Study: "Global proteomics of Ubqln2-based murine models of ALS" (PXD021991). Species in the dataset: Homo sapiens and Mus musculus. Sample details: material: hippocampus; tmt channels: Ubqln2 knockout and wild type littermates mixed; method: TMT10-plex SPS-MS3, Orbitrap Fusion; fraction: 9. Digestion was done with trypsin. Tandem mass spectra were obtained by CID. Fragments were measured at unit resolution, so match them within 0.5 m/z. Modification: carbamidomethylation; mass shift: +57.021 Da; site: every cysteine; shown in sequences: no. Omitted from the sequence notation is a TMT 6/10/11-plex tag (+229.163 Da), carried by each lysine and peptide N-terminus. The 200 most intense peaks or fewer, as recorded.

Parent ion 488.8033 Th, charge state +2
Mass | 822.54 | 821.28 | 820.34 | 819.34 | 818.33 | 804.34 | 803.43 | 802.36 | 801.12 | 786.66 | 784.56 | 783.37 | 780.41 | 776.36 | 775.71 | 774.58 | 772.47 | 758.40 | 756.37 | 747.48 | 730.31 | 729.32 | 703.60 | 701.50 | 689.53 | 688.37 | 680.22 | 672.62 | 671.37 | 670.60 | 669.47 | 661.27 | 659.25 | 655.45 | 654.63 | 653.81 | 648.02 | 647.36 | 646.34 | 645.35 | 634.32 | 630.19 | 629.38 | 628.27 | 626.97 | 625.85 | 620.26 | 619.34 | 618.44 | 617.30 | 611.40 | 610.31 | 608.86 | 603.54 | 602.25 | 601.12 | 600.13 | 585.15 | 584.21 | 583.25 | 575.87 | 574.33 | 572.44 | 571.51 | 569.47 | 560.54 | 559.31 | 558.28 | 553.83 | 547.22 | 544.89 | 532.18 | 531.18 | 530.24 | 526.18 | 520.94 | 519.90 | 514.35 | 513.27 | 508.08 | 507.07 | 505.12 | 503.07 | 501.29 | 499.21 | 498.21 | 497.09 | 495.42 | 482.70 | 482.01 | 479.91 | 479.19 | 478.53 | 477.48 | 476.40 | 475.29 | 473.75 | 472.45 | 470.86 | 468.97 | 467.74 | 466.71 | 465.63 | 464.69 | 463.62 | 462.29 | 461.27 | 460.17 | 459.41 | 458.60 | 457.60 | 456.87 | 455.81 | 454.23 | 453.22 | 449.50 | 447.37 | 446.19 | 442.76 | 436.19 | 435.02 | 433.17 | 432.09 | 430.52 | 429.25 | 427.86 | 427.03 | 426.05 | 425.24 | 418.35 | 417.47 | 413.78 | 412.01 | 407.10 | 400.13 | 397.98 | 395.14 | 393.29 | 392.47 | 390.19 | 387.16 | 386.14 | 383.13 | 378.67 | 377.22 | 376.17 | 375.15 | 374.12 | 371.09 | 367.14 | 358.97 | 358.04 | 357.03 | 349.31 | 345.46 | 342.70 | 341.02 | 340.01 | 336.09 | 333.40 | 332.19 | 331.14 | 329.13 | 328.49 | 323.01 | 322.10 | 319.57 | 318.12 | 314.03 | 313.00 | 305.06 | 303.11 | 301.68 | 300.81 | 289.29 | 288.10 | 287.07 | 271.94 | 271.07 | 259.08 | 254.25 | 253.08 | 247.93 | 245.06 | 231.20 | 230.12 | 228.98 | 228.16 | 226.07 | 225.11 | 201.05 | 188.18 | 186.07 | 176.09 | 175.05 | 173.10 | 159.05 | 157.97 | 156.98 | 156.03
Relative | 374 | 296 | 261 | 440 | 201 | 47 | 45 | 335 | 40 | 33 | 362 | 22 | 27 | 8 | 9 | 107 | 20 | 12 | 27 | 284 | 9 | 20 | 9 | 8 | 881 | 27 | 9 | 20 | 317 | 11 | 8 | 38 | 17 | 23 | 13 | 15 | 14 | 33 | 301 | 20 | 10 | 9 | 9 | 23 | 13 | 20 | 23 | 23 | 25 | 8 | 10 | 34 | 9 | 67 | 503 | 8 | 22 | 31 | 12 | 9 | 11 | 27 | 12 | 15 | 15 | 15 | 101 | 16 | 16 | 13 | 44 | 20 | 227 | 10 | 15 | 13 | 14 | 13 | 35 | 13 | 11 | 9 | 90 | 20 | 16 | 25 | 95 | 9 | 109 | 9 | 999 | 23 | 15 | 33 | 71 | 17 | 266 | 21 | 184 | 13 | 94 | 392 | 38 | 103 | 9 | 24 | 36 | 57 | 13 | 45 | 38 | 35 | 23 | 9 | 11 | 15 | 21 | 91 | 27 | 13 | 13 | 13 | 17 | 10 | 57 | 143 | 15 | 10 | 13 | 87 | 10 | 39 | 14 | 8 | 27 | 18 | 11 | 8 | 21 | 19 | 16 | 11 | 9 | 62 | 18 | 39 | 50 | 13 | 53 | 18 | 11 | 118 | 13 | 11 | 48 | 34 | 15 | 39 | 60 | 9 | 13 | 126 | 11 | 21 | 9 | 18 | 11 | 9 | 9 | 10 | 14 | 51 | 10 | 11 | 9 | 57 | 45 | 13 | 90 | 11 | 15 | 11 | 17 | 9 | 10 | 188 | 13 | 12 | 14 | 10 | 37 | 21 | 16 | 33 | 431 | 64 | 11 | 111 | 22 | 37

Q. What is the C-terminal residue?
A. Arginine, written R.

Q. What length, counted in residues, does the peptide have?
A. Its length is 7 residues.

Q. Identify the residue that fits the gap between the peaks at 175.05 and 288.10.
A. The separation is 113.05, consistent with leucine or isoleucine (L/I) at residue mass 113.08.

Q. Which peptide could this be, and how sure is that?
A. TSLASLR, very likely, 90%; TSIASLR, long shot, 10%

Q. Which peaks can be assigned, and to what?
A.
| m/z | ion |
|---|---|
| 157.97 | y1-17 |
| 175.05 | y1 |
| 271.07 | y2-17 or y5-18^2 |
| 288.10 | y2 |
| 303.11 | a1 |
| 331.14 | b1 |
| 358.04 | y3-17 |
| 358.97 | y3-17 iso1 |
| 375.15 | y3 |
| 400.13 | b2-18 |
| 446.19 | y4 |
| 447.37 | y4 iso1 |
| 479.91 | precursor-18^2 |
| 513.27 | b3-18 |
| 514.35 | b3-18 iso1 |
| 531.18 | b3 |
| 532.18 | b3 iso1 |
| 559.31 | y5 |
| 602.25 | b4 |
| 628.27 | y6-18 |
| 629.38 | y6-18 iso1 |
| 646.34 | y6 |
| 647.36 | y6 iso1 |
| 671.37 | b5-18 |
| 802.36 | b6 |
| 803.43 | b6 iso1 |

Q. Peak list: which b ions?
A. b1, b3, b4 and b6.